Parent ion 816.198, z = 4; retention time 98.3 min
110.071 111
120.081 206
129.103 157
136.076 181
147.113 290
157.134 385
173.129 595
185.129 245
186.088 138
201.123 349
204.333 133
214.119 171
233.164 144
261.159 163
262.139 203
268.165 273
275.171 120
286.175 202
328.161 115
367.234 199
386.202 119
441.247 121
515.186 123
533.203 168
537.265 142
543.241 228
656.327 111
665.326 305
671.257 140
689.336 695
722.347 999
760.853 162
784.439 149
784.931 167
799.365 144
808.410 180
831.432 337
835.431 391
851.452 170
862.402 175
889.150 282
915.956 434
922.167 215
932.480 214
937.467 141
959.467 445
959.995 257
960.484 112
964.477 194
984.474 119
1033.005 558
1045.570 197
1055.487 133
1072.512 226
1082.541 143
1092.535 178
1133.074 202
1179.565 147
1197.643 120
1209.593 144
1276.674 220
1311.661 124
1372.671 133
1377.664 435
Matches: {"SLGQLVISASAMPRPSPAPLGSVLTPTSRDQK": "60%"}
Neutral mass: 3260.763 Da
Peak labels:
129.103	y1-H2O
147.113	y1
173.129	a2
201.123	b2
275.171	y2
386.202	b4
831.432	y7
932.480	y8
1045.570	y9
Apparently also in the isolation window: GSDCGIVNVNIPTSGAEIGGAFGGEK (3+), giving b6 533.203, y5 537.265, y7 665.326, y8 722.347, y9 835.431, y10 964.477, b11 1072.512, y12 1092.535, y13 1179.565, y15 1377.664

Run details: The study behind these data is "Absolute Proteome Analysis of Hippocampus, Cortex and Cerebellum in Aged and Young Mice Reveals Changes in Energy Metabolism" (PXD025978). organism=Mus musculus. Digestion of the proteins employed trypsin. Acquisition details: instrument Q Exactive HF, fragmentation HCD.